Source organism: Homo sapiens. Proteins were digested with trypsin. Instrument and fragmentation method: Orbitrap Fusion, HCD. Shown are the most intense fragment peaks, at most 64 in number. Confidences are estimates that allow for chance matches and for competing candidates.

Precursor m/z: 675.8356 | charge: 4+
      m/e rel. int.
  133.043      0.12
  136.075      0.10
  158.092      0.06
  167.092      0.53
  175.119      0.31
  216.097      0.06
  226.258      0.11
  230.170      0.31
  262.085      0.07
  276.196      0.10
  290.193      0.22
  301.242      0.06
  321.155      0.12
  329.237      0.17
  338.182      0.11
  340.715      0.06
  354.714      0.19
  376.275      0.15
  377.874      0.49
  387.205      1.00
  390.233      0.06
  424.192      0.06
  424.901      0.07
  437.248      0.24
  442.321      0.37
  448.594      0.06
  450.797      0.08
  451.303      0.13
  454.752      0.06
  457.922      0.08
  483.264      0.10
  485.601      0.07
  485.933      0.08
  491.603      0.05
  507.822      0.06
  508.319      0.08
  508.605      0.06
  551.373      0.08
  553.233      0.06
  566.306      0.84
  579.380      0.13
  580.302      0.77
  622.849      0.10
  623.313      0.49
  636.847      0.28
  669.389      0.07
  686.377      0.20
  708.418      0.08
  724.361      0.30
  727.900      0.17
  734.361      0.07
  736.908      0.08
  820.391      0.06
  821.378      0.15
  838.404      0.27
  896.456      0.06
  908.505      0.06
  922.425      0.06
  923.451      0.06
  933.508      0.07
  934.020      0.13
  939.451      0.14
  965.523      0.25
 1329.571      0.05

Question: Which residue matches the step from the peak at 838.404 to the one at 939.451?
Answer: Peak-to-peak difference 101.047; matches threonine (T), residue mass 101.048.

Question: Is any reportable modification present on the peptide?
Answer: Yes. Present: a TMT 6/10/11-plex tag on the N-terminus, carbamidomethylation on H8 and carbamidomethylation on C12.

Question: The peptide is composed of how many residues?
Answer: The peptide has 21 residues.

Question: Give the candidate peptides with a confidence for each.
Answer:
1. [+229.1629]-VLHEAEGH[+57.0215]IVTC[+57.0215]ETNTGEVYR 90%

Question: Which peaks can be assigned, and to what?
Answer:
ion	m/z
Imm-C(cam)	133.043
Imm-Y	136.075
y1-NH3	158.092
y1	175.119
int TN	216.097
cleaved tag	230.170
int TC[+57.0215]	262.085
b3++	290.193
a1	301.242
y2-NH3	321.155
b1	329.237
y2	338.182
b4++	354.714
b8+++	387.205
b5++	390.233
b9+++	424.901
y3	437.248
b2	442.321
b6++	454.752
b10+++	457.922
b7++	483.264
b11+++	491.603
b3	579.380
b8++	580.302
y5	623.313
b9++	636.847
b10++	686.377
b4	708.418
y6	724.361
b11-H2O++	727.900
b11++	736.908
y7-H2O	820.391
y7-NH3	821.378
y7	838.404
b6	908.505
y8-NH3	922.425
y8	939.451
b7	965.523
y11	1329.571

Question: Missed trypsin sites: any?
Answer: None were missed.

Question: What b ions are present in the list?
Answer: b1, b2, b3, b4, b5, b6, b7, b8, b9, b10 and b11.

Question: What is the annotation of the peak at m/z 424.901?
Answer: m/z 424.901: b9+++, the first 9 residues (VLHEAEGHI), charge 3+.